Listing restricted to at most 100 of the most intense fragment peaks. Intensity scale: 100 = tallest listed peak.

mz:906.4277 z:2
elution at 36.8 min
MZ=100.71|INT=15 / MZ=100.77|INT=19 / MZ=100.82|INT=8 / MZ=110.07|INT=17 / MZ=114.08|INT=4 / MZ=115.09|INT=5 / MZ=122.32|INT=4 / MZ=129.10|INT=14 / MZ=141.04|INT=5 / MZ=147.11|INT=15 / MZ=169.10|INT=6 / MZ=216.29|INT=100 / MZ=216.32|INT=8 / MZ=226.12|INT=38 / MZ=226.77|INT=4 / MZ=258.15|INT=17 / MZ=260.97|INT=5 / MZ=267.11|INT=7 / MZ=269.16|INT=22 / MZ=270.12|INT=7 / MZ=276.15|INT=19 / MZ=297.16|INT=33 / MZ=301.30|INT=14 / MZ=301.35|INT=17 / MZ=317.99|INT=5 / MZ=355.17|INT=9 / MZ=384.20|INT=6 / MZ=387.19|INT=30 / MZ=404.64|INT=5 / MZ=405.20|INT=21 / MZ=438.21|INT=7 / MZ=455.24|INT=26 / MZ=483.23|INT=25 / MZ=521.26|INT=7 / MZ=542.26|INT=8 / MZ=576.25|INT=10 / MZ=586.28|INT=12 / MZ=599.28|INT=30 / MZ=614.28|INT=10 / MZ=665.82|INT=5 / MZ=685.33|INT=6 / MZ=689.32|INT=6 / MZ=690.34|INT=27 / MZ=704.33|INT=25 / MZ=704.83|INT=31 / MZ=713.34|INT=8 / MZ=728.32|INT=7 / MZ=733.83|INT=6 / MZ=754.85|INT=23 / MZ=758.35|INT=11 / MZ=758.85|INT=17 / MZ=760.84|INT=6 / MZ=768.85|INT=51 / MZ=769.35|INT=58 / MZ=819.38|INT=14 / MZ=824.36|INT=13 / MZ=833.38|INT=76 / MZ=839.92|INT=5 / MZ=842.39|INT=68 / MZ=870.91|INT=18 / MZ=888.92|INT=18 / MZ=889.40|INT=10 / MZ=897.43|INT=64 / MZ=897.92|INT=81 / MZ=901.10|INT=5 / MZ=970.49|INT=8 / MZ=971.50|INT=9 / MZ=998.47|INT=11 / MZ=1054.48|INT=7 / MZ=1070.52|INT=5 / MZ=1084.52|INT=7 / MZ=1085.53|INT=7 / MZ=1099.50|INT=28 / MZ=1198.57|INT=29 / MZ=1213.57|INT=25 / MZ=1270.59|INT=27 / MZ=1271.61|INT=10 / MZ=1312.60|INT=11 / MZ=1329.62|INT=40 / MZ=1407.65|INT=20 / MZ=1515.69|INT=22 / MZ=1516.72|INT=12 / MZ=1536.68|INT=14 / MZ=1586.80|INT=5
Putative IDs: {"AGPAWMVTRNEGHEEK": 0.99}
Calculated mass: 1810.8421 Da; From protein: Microtubule-associated protein 6 (Map6, Q7TSJ2); Position in protein: 239-254; Taxon: Mus musculus; Residues the ladder does not order: none
Fragment matches: 147.11 -> y1; 276.15 -> y2; 405.20 -> y3; 542.26 -> y4; 599.28 -> y5; 728.32 -> y6; 998.47 -> y8; 1099.50 -> y9; 1198.57 -> y10; 1329.62 -> y11; 1515.69 -> y12; 758.35 -> y12 2+; 842.39 -> y14 2+; 870.91 -> y15 2+; 226.12 -> b3; 297.16 -> b4; 483.23 -> b5; 614.28 -> b6; 713.34 -> b7; 970.49 -> b9; 1084.52 -> b10; 1213.57 -> b11; 1270.59 -> b12; 1407.65 -> b13; 704.33 -> b13 2+; 1536.68 -> b14; 768.85 -> b14 2+; 833.38 -> b15 2+; 129.10 -> y1-H2O; 258.15 -> y2-H2O; 387.19 -> y3-H2O; 824.36 -> y7-H2O; 1312.60 -> y11-NH3; 269.16 -> a4; 455.24 -> a5; 586.28 -> a6; 897.43 -> precursor-H2O 2+; 897.92 -> precursor-NH3 2+; 169.10 -> internal-PA; 267.11 -> internal-HE; 355.17 -> internal-PAW; 110.07 -> Imm-H; 704.83 -> b13 2+ 13C; 758.85 -> y12 2+ 13C; 769.35 -> b14 2+ 13C; 971.50 -> b9 13C; 1085.53 -> b10 13C

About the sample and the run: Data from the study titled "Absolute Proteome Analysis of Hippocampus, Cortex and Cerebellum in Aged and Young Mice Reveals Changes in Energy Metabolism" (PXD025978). Origin (species): Mus musculus. Brain regions lysed in SDS; MED FASP digestion with LysC then trypsin without cysteine alkylation; LC-MS/MS on Q Exactive HF; MaxQuant analysis with total protein approach quantification. Sample conditions: strain: C57BL/10J; extract: SDS lysate, MED FASP LysC and trypsin digest. The protease here was trypsin. For these measurements the instrument was Q Exactive HF and fragmentation was done by HCD.